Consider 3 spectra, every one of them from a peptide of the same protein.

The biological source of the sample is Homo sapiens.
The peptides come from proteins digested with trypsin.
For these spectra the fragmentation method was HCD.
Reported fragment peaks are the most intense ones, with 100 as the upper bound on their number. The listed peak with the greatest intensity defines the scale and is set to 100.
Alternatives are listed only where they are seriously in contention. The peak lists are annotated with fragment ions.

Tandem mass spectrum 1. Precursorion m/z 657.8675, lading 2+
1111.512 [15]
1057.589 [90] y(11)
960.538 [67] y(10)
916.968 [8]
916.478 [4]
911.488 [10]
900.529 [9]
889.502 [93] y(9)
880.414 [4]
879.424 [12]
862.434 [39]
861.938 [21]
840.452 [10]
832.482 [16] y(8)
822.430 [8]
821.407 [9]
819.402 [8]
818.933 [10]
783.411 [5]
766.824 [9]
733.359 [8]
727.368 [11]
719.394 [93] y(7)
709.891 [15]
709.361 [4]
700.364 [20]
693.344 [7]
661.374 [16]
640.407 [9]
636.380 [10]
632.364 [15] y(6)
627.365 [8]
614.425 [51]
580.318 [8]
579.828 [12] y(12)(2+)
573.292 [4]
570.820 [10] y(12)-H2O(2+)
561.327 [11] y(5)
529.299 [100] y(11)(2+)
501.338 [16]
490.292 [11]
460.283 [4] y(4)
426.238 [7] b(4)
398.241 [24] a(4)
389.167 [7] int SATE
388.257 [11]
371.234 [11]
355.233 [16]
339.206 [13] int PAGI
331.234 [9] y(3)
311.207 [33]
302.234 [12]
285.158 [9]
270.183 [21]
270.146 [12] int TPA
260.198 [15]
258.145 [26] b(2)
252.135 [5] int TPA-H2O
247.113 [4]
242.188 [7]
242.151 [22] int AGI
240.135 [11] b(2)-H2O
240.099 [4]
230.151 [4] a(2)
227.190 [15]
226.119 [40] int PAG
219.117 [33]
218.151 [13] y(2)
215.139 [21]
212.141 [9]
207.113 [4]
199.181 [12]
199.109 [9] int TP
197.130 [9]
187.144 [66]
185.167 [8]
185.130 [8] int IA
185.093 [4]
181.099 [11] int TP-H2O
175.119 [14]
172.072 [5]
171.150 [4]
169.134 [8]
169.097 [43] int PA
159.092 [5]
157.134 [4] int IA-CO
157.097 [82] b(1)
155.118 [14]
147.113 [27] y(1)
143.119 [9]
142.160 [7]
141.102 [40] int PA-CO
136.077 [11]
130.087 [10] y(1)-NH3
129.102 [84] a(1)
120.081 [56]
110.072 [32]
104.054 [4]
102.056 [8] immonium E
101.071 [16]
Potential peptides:
- [+43.0058]-LTPAGISATEIAK	0.99

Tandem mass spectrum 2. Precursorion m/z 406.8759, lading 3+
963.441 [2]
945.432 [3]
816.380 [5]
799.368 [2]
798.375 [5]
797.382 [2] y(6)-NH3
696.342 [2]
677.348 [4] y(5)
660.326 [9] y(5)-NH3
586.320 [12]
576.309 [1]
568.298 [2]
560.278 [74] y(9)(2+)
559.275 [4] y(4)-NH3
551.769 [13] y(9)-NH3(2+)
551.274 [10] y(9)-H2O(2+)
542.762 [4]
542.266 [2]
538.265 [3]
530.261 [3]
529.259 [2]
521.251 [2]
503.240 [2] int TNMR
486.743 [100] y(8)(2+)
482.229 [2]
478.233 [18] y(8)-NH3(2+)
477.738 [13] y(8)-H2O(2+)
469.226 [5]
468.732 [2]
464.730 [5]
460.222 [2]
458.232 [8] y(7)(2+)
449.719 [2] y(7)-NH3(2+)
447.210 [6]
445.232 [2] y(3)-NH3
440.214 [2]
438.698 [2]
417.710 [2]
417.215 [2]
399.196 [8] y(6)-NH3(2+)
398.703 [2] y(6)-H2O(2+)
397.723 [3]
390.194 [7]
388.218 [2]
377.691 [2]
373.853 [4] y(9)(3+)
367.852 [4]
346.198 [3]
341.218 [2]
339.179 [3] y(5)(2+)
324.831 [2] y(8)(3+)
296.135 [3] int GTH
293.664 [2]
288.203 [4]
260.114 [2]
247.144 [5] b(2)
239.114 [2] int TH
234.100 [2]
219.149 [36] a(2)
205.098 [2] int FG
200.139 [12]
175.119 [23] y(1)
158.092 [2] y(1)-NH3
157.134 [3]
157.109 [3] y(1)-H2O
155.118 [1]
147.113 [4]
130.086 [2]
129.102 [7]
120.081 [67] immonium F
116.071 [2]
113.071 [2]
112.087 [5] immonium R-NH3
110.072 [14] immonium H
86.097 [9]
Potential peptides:
- VFGTHTNMRR	0.99

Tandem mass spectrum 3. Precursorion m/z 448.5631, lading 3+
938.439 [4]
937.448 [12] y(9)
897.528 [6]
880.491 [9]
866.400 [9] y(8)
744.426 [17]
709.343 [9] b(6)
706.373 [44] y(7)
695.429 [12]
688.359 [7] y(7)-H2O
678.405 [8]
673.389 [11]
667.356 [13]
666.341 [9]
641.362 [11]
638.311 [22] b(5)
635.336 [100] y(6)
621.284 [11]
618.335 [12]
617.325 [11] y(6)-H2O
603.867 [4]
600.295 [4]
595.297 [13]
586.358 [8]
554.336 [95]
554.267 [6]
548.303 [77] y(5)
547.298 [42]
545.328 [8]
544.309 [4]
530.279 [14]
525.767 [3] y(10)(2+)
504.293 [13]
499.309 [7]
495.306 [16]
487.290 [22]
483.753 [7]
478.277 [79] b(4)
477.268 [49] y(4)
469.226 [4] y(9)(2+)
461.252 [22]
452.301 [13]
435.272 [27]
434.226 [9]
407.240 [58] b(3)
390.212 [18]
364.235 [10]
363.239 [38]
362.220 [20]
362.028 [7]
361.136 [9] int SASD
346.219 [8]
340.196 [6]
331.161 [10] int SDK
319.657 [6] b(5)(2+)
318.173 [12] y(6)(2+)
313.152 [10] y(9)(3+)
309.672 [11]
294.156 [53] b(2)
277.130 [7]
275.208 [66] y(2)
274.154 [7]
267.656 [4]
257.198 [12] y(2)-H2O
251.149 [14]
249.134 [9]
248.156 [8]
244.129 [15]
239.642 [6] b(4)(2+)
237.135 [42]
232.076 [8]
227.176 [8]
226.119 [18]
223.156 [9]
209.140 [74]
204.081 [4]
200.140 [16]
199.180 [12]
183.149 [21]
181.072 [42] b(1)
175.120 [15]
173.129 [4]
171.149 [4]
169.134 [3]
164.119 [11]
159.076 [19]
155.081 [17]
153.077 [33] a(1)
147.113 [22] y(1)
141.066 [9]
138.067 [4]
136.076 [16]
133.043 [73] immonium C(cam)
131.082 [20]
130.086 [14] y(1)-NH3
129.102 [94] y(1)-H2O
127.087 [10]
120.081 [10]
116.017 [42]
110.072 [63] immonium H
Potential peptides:
- [+43.0058]-HILAC[+57.0215]ASASDKK	0.99

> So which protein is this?
PR domain zinc finger protein 2 (PRDM2, Q13029).